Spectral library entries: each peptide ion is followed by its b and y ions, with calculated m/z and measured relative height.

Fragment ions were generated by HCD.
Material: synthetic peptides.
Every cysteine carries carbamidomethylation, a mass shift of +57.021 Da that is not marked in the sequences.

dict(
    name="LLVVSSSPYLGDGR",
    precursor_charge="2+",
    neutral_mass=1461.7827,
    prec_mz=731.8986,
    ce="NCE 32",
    peaks=[(227.175,999,"b2"),(1038.485,839,"y10"),(1137.553,539,"y11"),(777.389,490,"y7"),(326.244,430,"b3"),(951.453,310,"y9"),(232.140,290,"y2"),(864.421,220,"y8"),(1236.622,220,"y12"),(404.189,80,"y4"),(389.198,40,"y7^2"),(425.312,40,"b4"),(517.273,40,"y5"),(680.336,30,"y6"),(175.119,20,"y1"),(347.167,20,"y3"),(512.344,20,"b5")]
)

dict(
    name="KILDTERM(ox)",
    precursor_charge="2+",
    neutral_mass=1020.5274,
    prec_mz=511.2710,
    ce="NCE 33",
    peaks=[(780.356,999,"y6"),(667.272,310,"y5"),(893.440,310,"y7"),(552.245,283,"y4"),(242.186,108,"b2"),(322.154,54,"y2"),(355.270,40,"b3"),(166.053,27,"y1"),(451.197,27,"y3"),(470.297,27,"b4"),(428.748,13,"b7^2")]
)

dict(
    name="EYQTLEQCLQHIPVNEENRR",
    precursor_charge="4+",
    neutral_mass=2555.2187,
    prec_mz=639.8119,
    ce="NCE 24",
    peaks=[(712.692,999,"y17^3"),(641.315,898,"y15^3"),(679.009,636,"y16^3"),(635.304,464,"b5"),(755.378,262,"y18^3"),(598.301,192,"y14^3"),(507.260,121,"y8^2"),(632.331,101,"y10^2"),(555.614,71,"y13^3"),(832.918,71,"y13^2"),(961.469,71,"y15^2"),(293.113,61,"b2"),(421.172,50,"b3"),(696.361,50,"y11^2"),(896.947,50,"y14^2"),(563.802,40,"y9^2"),(752.903,30,"y12^2"),(223.135,20,"y3^2"),(502.271,20,"y12^3"),(522.219,20,"b4"),(175.119,10,"y1"),(287.656,10,"y4^2"),(703.348,10,"y5"),(1018.011,10,"y16^2")]
)

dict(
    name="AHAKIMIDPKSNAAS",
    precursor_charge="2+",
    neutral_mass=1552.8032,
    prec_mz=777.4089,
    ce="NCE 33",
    peaks=[(674.347,999,"y7"),(209.103,839,"b2"),(280.140,569,"b3"),(880.471,529,"b8"),(521.319,340,"b5"),(652.360,230,"b6"),(408.235,190,"b4"),(765.444,170,"b7"),(1033.498,170,"y10"),(1345.714,130,"y13"),(789.374,110,"y8"),(1146.582,70,"y11"),(1274.677,70,"y12"),(724.888,60,"b14^2"),(902.458,60,"y9"),(653.850,50,"b12^2"),(689.369,50,"b13^2"),(596.829,40,"b11^2"),(673.361,40,"y13^2"),(106.050,20,"y1")]
)